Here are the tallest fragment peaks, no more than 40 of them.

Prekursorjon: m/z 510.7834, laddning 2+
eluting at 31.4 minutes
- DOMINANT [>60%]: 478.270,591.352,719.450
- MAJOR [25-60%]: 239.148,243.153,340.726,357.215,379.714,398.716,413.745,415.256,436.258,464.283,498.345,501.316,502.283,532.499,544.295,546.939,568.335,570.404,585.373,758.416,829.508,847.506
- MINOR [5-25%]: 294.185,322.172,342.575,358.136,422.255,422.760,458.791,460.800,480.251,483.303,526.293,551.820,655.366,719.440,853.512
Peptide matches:
1) [+42.0106]-MQKIKSLM: secure
Elemental formula: C44H81N11O12S2
Calculated mass: 1019.5508 Da
Intensity explained: 35%
Bond coverage: 6 of 7
From protein: Syndetin (Vps50, Q8CI71)
Protein's organism: Mus musculus
Order not fixed by the main ion series: K5-S6
Assigned peaks:
478.270	y4
591.352	y5
719.450	y6
847.506	y7
758.416	b6
379.714	b6++
436.258	b7++
829.508	y7-H2O
415.256	y7-H2O++

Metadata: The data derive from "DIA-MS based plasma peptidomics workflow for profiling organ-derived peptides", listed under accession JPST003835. The sample material stems from Mus musculus. No digest: the peptides were measured without adding a protease. The measurements were made on timsTOF HT.